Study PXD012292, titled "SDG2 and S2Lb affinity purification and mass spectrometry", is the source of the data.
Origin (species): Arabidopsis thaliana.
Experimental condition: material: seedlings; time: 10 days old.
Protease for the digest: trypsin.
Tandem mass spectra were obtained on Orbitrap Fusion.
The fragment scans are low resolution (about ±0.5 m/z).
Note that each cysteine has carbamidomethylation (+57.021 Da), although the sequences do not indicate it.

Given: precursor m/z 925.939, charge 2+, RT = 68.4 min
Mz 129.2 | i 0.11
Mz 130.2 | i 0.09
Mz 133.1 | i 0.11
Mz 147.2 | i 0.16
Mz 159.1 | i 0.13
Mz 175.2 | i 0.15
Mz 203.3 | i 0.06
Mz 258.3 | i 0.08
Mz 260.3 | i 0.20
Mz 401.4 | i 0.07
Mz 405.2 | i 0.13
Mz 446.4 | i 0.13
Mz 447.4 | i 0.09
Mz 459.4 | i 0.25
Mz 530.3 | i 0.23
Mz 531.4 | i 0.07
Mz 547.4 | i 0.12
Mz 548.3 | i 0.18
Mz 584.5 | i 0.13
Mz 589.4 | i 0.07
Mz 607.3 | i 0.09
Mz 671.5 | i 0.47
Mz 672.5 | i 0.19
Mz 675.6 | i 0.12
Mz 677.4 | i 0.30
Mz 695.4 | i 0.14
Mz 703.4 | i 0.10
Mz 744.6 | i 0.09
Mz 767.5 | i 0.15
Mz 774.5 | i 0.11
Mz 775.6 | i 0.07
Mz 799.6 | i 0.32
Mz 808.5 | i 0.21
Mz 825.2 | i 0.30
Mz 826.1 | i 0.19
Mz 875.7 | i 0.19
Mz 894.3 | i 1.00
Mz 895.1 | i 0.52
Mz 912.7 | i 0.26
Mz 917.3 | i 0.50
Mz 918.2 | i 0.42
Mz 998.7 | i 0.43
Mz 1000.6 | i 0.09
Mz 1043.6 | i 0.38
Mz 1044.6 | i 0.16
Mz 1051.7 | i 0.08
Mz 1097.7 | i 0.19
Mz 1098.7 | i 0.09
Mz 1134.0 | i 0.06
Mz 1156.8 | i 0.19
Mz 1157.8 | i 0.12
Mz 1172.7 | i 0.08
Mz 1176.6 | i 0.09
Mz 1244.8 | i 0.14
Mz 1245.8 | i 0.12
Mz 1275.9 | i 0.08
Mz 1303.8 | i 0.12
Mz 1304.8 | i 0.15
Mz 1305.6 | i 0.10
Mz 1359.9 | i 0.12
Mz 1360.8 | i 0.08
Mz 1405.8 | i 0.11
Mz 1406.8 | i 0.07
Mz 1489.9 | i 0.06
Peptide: TTCEDFVSHVQTWLK (prob. 0.99)
Modifications: only the fixed ones
Formula: C82H123N21O26S
Calculated monoisotopic mass: 1849.8669 Da
Matched peaks:
Mz 129.2 | i 0.11 | annotation y1-H2O
Mz 130.2 | i 0.09 | annotation ?
Mz 133.1 | i 0.11 | annotation ?
Mz 147.2 | i 0.16 | annotation y1
Mz 159.1 | i 0.13 | annotation imm W
Mz 175.2 | i 0.15 | annotation a2
Mz 203.3 | i 0.06 | annotation b2
Mz 258.3 | i 0.08 | annotation ?
Mz 260.3 | i 0.20 | annotation y2
Mz 401.4 | i 0.07 | annotation ?
Mz 405.2 | i 0.13 | annotation ?
Mz 446.4 | i 0.13 | annotation y3
Mz 447.4 | i 0.09 | annotation ?
Mz 459.4 | i 0.25 | annotation ?
Mz 530.3 | i 0.23 | annotation y4-NH3 or b9-H2O(2+)
Mz 531.4 | i 0.07 | annotation ?
Mz 547.4 | i 0.12 | annotation y4
Mz 548.3 | i 0.18 | annotation ?
Mz 584.5 | i 0.13 | annotation ?
Mz 589.4 | i 0.07 | annotation b5-H2O
Mz 607.3 | i 0.09 | annotation b5
Mz 671.5 | i 0.47 | annotation y11-H2O(2+)
Mz 672.5 | i 0.19 | annotation ?
Mz 675.6 | i 0.12 | annotation y5
Mz 677.4 | i 0.30 | annotation ?
Mz 695.4 | i 0.14 | annotation ?
Mz 703.4 | i 0.10 | annotation b12(2+)
Mz 744.6 | i 0.09 | annotation ?
Mz 767.5 | i 0.15 | annotation ?
Mz 774.5 | i 0.11 | annotation y6
Mz 775.6 | i 0.07 | annotation ?
Mz 799.6 | i 0.32 | annotation ?
Mz 808.5 | i 0.21 | annotation ?
Mz 825.2 | i 0.30 | annotation y13(2+)
Mz 826.1 | i 0.19 | annotation ?
Mz 875.7 | i 0.19 | annotation y14(2+)
Mz 894.3 | i 1.00 | annotation ?
Mz 895.1 | i 0.52 | annotation ?
Mz 912.7 | i 0.26 | annotation ?
Mz 917.3 | i 0.50 | annotation precursor-H2O(2+)
Mz 918.2 | i 0.42 | annotation ?
Mz 998.7 | i 0.43 | annotation y8
Mz 1000.6 | i 0.09 | annotation ?
Mz 1043.6 | i 0.38 | annotation ?
Mz 1044.6 | i 0.16 | annotation ?
Mz 1051.7 | i 0.08 | annotation ?
Mz 1097.7 | i 0.19 | annotation y9
Mz 1098.7 | i 0.09 | annotation y9 M+1
Mz 1134.0 | i 0.06 | annotation ?
Mz 1156.8 | i 0.19 | annotation ?
Mz 1157.8 | i 0.12 | annotation ?
Mz 1172.7 | i 0.08 | annotation ?
Mz 1176.6 | i 0.09 | annotation b10
Mz 1244.8 | i 0.14 | annotation y10
Mz 1245.8 | i 0.12 | annotation y10 M+1
Mz 1275.9 | i 0.08 | annotation ?
Mz 1303.8 | i 0.12 | annotation ?
Mz 1304.8 | i 0.15 | annotation b11
Mz 1305.6 | i 0.10 | annotation b11 M+1
Mz 1359.9 | i 0.12 | annotation y11
Mz 1360.8 | i 0.08 | annotation y11 M+1
Mz 1405.8 | i 0.11 | annotation b12
Mz 1406.8 | i 0.07 | annotation b12 M+1
Mz 1489.9 | i 0.06 | annotation ?